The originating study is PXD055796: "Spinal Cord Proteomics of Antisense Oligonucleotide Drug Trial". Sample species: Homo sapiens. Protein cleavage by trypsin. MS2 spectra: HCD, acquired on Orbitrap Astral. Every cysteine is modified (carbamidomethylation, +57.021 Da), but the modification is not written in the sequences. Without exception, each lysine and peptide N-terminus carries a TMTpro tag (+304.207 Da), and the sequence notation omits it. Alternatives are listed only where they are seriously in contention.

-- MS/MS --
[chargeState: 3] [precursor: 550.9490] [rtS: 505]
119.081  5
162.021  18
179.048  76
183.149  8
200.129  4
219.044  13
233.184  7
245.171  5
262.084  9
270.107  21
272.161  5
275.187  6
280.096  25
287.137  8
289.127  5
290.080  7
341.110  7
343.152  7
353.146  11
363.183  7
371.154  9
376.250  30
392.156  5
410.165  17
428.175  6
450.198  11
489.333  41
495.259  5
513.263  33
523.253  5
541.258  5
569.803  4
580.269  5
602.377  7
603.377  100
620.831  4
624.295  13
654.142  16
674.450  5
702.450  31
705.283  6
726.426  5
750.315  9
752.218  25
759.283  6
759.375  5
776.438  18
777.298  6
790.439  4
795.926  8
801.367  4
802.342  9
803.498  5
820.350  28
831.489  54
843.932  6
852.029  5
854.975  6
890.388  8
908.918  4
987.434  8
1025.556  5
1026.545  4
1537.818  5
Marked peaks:
y1 +C 179.05
y2 +T 280.10
y4 +GL 450.20
y8 820.35
b1 +A 376.25
b2 +L 489.33
b3 +N 603.38
b4 +V 702.45
b5 +E 831.49
y2-H2O 262.08
y7-H2O 705.28
y8-H2O 802.34
b7-H2O 1025.56
b7-NH3 1026.55
a4 674.45
a5 803.50
int(PDG) 270.11
int(TGL) 272.16
int(PDGT) 371.15
int(PDGTG) 428.18
int(PDGTGL) 541.26
Call: ALNVEPDGTGLTC
Estimated probability: 99%
Mods: only the fixed ones
Formula: C63[13C]7H116N16[15N]2O25S
Calculated monoisotopic mass: 1649.8255 Da
Share of listed intensity explained: 57%
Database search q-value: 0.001
Protein match: Peroxiredoxin-5, mitochondrial (PRDX5, P30044)
Location: 192-204
Protein's organism: Homo sapiens
Termini: one end was not made by the enzyme